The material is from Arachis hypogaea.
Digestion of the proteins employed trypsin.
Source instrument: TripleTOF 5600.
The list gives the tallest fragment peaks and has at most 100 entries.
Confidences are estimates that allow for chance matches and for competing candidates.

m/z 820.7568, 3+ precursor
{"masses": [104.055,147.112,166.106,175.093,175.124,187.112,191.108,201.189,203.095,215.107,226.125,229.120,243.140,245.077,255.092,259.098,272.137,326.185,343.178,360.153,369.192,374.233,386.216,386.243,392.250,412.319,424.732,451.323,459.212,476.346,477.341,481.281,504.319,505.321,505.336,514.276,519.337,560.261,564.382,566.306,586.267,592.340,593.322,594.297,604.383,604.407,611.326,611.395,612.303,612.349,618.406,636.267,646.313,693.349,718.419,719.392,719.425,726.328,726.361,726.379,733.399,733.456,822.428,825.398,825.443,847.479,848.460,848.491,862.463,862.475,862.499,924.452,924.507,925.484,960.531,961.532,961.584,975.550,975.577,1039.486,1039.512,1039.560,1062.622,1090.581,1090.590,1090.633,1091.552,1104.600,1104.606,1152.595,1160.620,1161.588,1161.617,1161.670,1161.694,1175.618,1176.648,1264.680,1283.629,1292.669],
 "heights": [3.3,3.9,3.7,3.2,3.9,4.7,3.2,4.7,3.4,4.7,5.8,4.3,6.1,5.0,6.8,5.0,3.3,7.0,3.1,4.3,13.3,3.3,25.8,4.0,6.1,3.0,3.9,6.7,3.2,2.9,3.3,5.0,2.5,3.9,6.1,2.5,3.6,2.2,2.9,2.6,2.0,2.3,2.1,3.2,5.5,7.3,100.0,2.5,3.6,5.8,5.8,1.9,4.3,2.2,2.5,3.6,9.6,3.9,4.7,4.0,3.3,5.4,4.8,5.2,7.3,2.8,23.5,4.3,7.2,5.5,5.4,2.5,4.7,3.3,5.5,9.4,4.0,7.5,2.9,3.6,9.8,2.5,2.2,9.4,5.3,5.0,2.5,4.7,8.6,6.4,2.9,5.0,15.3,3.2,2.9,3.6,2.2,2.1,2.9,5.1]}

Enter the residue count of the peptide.
Its length is 20 residues.

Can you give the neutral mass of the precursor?
(m/z − 1.00728) × 3 = 2459.249 Da.

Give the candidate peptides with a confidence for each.
[iTRAQ8plex]-SIVDELEAM[Oxidation]LDVVDPQPGGR
Certainty: confident, 99%

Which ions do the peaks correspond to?
y4 386.216; y5 514.276; y6 611.326; y7 726.361; y9 924.507; y10 1039.512; y11 1152.595; b1 392.250; b2 505.336; b3 604.407; b4 719.425; b5 848.460; b6 961.532; b7 1090.590; b8 1161.617; y3-NH3 272.137; y4-NH3 369.192; y6-NH3 594.297; a2 477.341; int LD 229.120; int DE 245.077; Imm-M 104.055